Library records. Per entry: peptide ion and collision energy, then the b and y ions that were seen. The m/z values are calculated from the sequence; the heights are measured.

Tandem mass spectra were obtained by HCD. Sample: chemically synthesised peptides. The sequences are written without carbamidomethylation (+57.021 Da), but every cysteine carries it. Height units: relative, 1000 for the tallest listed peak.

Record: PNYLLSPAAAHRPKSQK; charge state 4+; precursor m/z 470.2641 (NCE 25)
147.11/23 (y1); 212.10/83 (b2); 341.53/23 (y9+++); 372.23/13 (y6++); 375.17/152 (b3); 397.56/902 (y11+++); 426.57/207 (y12+++); 431.24/9 (b12+++); 440.76/51 (y7++); 476.28/100 (y8++)
488.25/293 (b4); 511.80/296 (y9++); 547.31/297 (y10++); 556.32/13 (y15+++); 595.84/1000 (y11++); 601.33/265 (b5); 639.36/263 (y12++); 688.37/107 (b6); 695.90/70 (y13++); 752.44/42 (y14++)
856.46/12 (b8)

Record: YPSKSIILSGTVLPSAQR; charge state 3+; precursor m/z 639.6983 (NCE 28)
175.12/17 (y1); 261.12/13 (b2); 279.65/221 (y5++); 303.18/5 (y2); 336.20/63 (y6++); 348.16/5 (b3); 374.21/16 (y3); 395.23/11 (b7++); 451.77/9 (b8++); 461.25/48 (y4)
476.25/7 (b4); 495.29/21 (b9++); 523.80/13 (b10++); 558.30/1000 (y5); 574.32/57 (b11++); 623.86/30 (b12++); 671.38/357 (y6); 676.37/28 (b6); 680.40/7 (b13++); 770.45/90 (y7)
772.44/7 (b15++); 789.45/68 (b7); 871.50/40 (y8); 877.51/11 (y17++); 902.53/66 (b8); 928.52/49 (y9); 989.57/27 (b9); 1015.55/58 (y10); 1046.59/24 (b10); 1128.64/7 (y11)
1147.64/53 (b11); 1246.70/40 (b12); 1359.79/14 (b13)

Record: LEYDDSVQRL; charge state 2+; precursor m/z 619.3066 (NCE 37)
132.10/16 (y1); 243.13/458 (b2); 288.20/109 (y2); 416.26/187 (y3); 515.33/138 (y4); 602.36/786 (y5); 717.39/707 (y6); 832.42/640 (y7); 995.48/1000 (y8); 1106.51/98 (b9)
1124.52/223 (y9)

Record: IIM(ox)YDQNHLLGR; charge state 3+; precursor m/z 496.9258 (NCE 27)
175.12/16 (y1); 227.18/151 (b2); 232.14/91 (y2); 298.19/13 (y5++); 345.22/97 (y3); 355.21/10 (y6++); 374.21/53 (b3); 419.24/32 (y7++); 458.31/78 (y4); 476.75/94 (y8++)
516.23/5 (b8++); 537.27/2 (b4); 558.28/367 (y9++); 572.78/2 (b9++); 595.37/54 (y5); 631.80/1000 (y10++); 652.30/2 (b5); 688.34/224 (y11++); 709.41/39 (y6); 780.36/1 (b6)
837.47/32 (y7); 894.40/1 (b7); 952.50/42 (y8); 1031.46/21 (b8); 1115.56/28 (y9); 1144.55/4 (b9)

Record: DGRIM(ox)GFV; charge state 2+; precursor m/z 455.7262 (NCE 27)
118.09/448 (y1); 173.06/10 (b2); 265.15/120 (y2); 295.14/56 (b5++); 322.18/22 (y3); 323.65/188 (b6++); 329.16/80 (b3); 397.19/76 (b7++); 442.24/105 (b4); 469.21/9 (y4)
582.30/77 (y5); 589.28/420 (b5); 646.30/1000 (b6); 738.40/10 (y6); 793.37/821 (b7)

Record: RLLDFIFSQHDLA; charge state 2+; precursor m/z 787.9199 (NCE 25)
270.19/3 (b2); 318.17/4 (y3); 383.28/16 (b3); 455.22/122 (y4); 496.78/3 (b8++); 498.30/147 (b4); 583.28/20 (y5); 629.34/170 (b10++); 645.37/25 (b5); 670.32/69 (y6)
686.85/1000 (b11++); 743.40/864 (b12++); 758.46/95 (b6); 817.38/77 (y7); 905.52/92 (b7); 930.47/12 (y8); 992.56/36 (b8); 1077.54/70 (y9); 1120.61/145 (b9); 1192.56/4 (y10)
1257.67/16 (b10)

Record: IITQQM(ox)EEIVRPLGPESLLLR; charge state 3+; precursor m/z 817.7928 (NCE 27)
175.12/51 (y1); 227.18/507 (b2); 328.22/135 (b3); 625.88/290 (y11++); 675.42/130 (y12++); 679.36/55 (b11++); 731.96/149 (y13++); 784.43/74 (b13++); 796.48/223 (y14++); 861.00/302 (y15++)
934.52/438 (y16++); 998.55/636 (y17++); 1062.58/273 (y18++); 1094.66/86 (y10); 1113.10/1000 (y19++)

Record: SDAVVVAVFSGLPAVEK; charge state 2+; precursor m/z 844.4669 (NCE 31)
147.11/194 (y1); 203.07/70 (b2); 274.10/568 (b3); 276.16/81 (y2); 373.17/881 (b4); 375.22/54 (y3); 472.24/603 (b5); 543.31/1000 (y5); 571.31/207 (b6); 642.35/312 (b7)
656.40/163 (y6); 713.42/366 (y7); 741.41/129 (b8); 800.45/493 (y8); 947.52/587 (y9); 1046.59/452 (y10); 1117.63/600 (y11); 1216.69/548 (y12); 1315.76/223 (y13)

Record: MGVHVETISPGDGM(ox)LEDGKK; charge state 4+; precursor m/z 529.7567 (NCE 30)
147.11/232 (y1); 332.23/110 (y3); 377.68/45 (b7++); 388.19/497 (y11+++); 417.20/122 (y12+++); 425.20/77 (b4); 447.26/81 (y4); 477.74/143 (b9++); 504.74/66 (y9++); 524.26/90 (b5)
533.25/178 (y10++); 576.30/128 (y5); 581.77/1000 (y11++); 610.30/76 (y17+++); 625.29/412 (y12++); 653.31/131 (b6); 689.38/68 (y6); 754.36/383 (b7); 867.44/107 (b8); 893.44/72 (y8)
954.47/69 (b9); 1065.49/78 (y10)

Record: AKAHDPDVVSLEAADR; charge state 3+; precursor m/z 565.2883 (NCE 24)
175.12/111 (y1); 200.14/28 (b2); 281.14/20 (y5++); 290.15/57 (y2); 337.68/73 (y6++); 361.18/185 (y3); 368.17/74 (b7++); 381.19/117 (y7++); 408.24/21 (b4); 417.71/559 (b8++)
430.73/75 (y8++); 432.22/491 (y4); 467.24/750 (b9++); 510.76/346 (b10++); 523.26/171 (b5); 561.26/924 (y5); 567.30/271 (b11++); 586.30/124 (y11++); 620.32/26 (b6); 631.82/261 (b12++)
643.81/19 (y12++); 667.34/127 (b13++); 674.35/353 (y6); 702.86/29 (b14++); 735.34/129 (b7); 747.86/179 (y14++); 760.37/24 (b15++); 761.38/1000 (y7); 834.41/334 (b8); 860.45/172 (y8)
933.48/210 (b9); 959.52/22 (y9); 1020.51/70 (b10); 1133.59/21 (b11)

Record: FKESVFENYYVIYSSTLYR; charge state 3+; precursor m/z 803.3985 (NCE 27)
175.12/53 (y1); 276.17/61 (b2); 338.18/74 (y2); 405.21/18 (b3); 445.22/43 (y7++); 451.27/54 (y3); 491.24/21 (b8++); 492.25/14 (b4); 501.77/28 (y8++); 552.31/122 (y4)
572.77/42 (b9++); 591.31/67 (b5); 639.35/299 (y5); 654.30/66 (b10++); 703.83/48 (b11++); 726.38/692 (y6); 738.38/51 (b6); 760.38/26 (b12++); 867.42/36 (b7); 885.42/15 (b14++)
889.44/1000 (y7); 981.47/56 (b8); 1002.53/568 (y8); 1101.59/245 (y9); 1144.53/123 (b9); 1264.66/72 (y10); 1307.59/120 (b10); 1406.66/197 (b11); 1519.75/48 (b12); 1682.81/8 (b13)